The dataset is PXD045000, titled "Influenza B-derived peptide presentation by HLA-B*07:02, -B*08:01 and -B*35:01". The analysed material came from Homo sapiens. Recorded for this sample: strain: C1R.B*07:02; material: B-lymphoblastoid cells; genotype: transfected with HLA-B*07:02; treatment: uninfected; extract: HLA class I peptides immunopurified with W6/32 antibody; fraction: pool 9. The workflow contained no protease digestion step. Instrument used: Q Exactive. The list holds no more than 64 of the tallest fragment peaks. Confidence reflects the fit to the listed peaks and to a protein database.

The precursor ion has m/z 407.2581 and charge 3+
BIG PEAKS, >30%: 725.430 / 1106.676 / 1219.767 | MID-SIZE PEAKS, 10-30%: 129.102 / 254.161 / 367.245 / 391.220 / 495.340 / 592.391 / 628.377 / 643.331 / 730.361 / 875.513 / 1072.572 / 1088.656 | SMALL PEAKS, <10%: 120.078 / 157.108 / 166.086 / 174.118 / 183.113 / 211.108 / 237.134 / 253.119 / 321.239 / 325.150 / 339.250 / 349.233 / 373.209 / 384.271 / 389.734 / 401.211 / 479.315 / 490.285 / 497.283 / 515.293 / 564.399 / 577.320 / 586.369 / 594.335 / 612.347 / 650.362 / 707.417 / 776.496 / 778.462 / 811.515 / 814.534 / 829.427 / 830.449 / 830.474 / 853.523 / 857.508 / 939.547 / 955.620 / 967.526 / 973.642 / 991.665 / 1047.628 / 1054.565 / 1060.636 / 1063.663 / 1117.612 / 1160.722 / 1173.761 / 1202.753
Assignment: RPIKPPRKDL, 0.99
Chemical formula: C55H98N18O13 | Precursor error: -3.0 ppm | Bond coverage: 6 of 9 | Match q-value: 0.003 | Protein: Bromodomain-containing protein 2 (BRD2, P25440) | Residues: 322-331 | Precursor neutral mass: 1218.752 Da | Order taken from the database: P6-K8, D9-L10
Ions assigned:
ion	m/z
y5	628.377
y6	725.430
y7	853.523
y9	1063.663
b2	254.161
b3	367.245
b4	495.340
b5	592.391
b8	973.642
y6-H2O	707.417
b2-NH3	237.134
b3-H2O	349.233
a3	339.250
a5	564.399
p	1219.767
internal-PRKD	497.283
internal-PPRKD	594.335